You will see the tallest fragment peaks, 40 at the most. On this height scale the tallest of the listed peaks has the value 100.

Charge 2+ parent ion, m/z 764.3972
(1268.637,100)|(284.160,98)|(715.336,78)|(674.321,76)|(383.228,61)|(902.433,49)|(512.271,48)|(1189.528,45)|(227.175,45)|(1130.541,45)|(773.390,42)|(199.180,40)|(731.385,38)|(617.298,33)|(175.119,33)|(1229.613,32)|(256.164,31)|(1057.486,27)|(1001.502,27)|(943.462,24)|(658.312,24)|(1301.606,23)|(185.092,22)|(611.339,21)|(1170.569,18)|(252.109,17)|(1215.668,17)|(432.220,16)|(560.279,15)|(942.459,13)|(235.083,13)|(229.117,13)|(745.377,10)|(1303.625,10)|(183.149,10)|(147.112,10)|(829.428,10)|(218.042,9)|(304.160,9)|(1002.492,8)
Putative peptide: LIIMDNLGPEQER 0.98
Modified residues: none
Theoretical neutral mass: 1526.7763 Da
Share of listed intensity explained: 24%
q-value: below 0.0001
Protein match: Signal-induced proliferation-associated 1-like protein 3 (SIPA1L3, O60292)
Residues: 1517-1529
Species: Homo sapiens
Precursor neutral mass: 1526.780 Da
Residues whose order the peaks leave open: I3-M4, N6-L7, P9-E10
Fragment ions: y1 = 175.12, a2 = 199.18, b2 = 227.18, y2 = 304.16, y3 = 432.22, y5 = 658.31, y6 = 715.34, y8 = 942.46, y9 = 1057.49, y11 = 1301.61

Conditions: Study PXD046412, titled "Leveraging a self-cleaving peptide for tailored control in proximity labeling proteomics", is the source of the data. Origin (species): Homo sapiens. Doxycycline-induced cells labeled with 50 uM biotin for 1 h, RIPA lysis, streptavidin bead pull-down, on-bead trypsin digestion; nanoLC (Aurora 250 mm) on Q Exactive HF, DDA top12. Experimental condition: material: cells; extract: streptavidin pull-down of biotinylated proteins. Proteolytic enzyme: trypsin. Spectra from Q Exactive HF. The peak lists were processed by MaxQuant, which moves fragments of known charge to their 1+ m/z.